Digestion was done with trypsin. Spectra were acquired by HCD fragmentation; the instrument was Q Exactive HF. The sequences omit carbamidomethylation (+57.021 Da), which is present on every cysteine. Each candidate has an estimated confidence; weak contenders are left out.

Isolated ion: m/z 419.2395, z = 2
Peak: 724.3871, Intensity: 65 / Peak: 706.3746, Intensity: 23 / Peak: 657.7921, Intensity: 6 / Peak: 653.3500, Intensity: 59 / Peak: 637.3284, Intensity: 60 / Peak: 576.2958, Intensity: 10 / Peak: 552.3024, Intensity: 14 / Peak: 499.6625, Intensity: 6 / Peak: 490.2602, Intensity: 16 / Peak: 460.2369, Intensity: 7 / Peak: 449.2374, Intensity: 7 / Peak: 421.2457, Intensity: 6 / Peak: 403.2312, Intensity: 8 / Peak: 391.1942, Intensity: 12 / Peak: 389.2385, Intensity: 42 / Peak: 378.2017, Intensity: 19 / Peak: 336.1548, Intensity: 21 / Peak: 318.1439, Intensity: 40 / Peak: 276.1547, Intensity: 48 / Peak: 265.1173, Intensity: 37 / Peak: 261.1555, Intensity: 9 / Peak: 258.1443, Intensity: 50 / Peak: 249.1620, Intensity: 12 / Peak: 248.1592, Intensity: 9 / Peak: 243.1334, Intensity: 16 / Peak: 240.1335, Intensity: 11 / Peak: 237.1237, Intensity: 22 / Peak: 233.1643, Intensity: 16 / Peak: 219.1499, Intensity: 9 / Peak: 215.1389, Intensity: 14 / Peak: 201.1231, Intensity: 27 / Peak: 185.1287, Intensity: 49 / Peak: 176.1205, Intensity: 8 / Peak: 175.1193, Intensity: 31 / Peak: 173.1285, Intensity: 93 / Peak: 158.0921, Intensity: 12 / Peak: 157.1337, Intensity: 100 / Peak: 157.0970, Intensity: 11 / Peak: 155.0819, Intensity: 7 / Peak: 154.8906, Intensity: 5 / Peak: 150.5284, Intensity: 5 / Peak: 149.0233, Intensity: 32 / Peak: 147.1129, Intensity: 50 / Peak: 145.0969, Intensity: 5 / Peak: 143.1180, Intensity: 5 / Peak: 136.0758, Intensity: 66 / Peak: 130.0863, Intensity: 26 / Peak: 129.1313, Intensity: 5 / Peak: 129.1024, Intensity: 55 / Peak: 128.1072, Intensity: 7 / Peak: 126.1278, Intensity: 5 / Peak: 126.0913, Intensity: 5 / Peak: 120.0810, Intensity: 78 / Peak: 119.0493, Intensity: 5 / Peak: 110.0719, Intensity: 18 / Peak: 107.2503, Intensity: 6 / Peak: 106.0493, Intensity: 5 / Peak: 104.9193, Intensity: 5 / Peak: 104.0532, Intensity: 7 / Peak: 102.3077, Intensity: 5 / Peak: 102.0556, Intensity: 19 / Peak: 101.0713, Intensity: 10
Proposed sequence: IATYIEK
Est. probability: 0.99
Modified residues: none; Theoretical neutral mass: 836.4644 Da; Precursor error: +0.1 ppm; Explained intensity: 59%; Bonds covered: 6 of 6; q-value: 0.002
Peak annotations:
102.0556 → immonium E
129.1024 → y1-H2O
130.0863 → y1-NH3
136.0758 → immonium Y
147.1129 → y1
157.1337 → a2
185.1287 → b2
215.1389 → int IE-CO
237.1237 → int TY-CO
243.1334 → int IE
258.1443 → y2-H2O
265.1173 → int TY
276.1547 → y2
318.1439 → int ATY-H2O
336.1548 → int ATY
378.2017 → int TYI
389.2385 → y3
421.2457 → a4
449.2374 → b4
552.3024 → y4
653.3500 → y5
706.3746 → y6-H2O
724.3871 → y6